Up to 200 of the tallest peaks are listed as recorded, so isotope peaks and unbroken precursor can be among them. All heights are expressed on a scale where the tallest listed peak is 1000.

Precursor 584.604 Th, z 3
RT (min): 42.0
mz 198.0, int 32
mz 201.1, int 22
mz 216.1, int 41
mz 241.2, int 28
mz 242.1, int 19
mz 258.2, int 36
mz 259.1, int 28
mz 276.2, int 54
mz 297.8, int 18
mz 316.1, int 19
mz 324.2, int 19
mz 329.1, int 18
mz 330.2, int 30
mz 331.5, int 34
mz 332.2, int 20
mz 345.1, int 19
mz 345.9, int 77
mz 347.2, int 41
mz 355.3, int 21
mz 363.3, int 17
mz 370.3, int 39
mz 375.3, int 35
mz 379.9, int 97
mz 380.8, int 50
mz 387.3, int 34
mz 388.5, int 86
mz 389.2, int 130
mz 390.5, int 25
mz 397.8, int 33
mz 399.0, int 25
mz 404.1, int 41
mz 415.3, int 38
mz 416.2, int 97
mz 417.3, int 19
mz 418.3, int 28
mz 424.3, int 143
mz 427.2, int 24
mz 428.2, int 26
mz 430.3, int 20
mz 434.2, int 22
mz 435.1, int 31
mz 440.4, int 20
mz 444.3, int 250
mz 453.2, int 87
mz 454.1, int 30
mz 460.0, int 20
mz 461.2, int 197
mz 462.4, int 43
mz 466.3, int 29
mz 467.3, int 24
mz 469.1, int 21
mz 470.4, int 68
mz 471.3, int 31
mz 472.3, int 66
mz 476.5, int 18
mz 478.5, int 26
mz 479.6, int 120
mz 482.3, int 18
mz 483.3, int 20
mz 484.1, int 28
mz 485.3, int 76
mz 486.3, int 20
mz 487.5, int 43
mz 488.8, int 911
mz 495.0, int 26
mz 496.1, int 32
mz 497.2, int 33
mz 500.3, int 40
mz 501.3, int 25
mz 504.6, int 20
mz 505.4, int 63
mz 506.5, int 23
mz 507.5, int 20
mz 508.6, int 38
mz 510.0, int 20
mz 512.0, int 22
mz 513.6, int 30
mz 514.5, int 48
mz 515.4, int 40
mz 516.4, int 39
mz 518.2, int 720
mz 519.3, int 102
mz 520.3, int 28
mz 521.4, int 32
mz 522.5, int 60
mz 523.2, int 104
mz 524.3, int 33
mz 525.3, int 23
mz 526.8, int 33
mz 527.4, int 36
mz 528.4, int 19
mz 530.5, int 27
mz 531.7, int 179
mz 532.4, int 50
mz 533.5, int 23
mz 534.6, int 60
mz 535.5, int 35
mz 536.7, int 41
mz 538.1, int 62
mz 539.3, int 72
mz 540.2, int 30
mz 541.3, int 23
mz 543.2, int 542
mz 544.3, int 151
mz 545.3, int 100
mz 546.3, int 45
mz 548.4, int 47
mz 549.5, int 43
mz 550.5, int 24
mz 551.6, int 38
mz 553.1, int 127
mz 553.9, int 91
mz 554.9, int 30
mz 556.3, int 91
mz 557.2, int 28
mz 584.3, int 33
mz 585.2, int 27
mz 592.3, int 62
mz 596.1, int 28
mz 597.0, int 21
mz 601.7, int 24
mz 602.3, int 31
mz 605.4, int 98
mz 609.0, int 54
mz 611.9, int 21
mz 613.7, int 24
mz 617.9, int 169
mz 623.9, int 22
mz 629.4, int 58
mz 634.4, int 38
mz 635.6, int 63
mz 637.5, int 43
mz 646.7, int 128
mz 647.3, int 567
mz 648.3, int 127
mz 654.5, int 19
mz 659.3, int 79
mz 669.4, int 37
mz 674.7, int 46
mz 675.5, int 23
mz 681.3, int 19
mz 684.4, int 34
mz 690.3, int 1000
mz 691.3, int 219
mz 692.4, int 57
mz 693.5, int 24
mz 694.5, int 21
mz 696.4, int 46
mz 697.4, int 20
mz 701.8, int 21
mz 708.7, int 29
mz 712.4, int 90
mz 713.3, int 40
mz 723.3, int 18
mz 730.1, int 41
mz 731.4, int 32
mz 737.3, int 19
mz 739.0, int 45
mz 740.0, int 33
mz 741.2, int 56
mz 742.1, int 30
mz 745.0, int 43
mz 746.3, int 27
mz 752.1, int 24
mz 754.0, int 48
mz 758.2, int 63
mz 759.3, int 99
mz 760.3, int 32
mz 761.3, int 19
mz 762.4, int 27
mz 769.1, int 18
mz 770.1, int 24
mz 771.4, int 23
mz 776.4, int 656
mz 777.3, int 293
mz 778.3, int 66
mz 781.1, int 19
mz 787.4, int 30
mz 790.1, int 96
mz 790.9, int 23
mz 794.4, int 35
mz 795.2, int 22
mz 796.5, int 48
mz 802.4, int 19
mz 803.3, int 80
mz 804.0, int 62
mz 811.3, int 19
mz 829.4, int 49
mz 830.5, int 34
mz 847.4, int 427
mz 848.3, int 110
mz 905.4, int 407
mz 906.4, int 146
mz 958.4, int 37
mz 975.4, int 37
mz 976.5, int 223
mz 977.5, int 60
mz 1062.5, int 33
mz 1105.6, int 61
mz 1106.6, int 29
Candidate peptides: {"(-17.03)-QRGFAFSQAEEGGQEK": "high, 99%"}
Mods: cyclisation to pyroglutamate on the N-terminus; Molecular formula: C75H110N22O27; Intensity explained: 47%; Protein's organism: Saccharomyces cerevisiae; Observed mass: 1750.790 Da; Residues whose order the peaks leave open: Q1-F4, G13-Q14, E15-K16
Matched peaks: 276.2: y2, 424.3: y8^2, 453.2: b8^2, 461.2: y4, 462.4: y4 13C, 472.3: b4, 518.2: y5, 519.3: y5 13C, 531.7: y10^2, 543.2: b5, 544.3: b5 13C, 553.1: b10^2, 605.4: y11^2, 617.9: b11^2, 646.7: b12^2, 647.3: y6, 648.3: y6 13C, 690.3: b6, 691.3: b6 13C, 759.3: y7-NH3 or b7-H2O, 776.4: y7, 847.4: y8, 848.3: y8 13C, 905.4: b8, 906.4: b8 13C, 975.4: y9, 976.5: b9, 977.5: b9 13C, 1062.5: y10, 1105.6: b10, 1106.6: b10 13C

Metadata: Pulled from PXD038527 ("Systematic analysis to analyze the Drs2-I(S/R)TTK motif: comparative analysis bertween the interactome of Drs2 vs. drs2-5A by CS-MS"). The sample originates from Saccharomyces cerevisiae. The study examines which proteins bind the ISTTK motif in the N-terminal tail of the yeast flippase Drs2. GFP pull-downs after in vivo DSSO crosslinking compare the interactome of Drs2-GFP with that of the drs2-5A-GFP mutant (ISTTK replaced by AAAAA). Sample conditions: material: cells; treatment: DSSO crosslinking 2.5 mM; extract: GFP-Trap pull-down. Proteolysis was carried out with trypsin. Peptides were fragmented with CID and the spectra were recorded on LTQ Orbitrap Velos. MS2 resolution: low (0.5 m/z tolerance).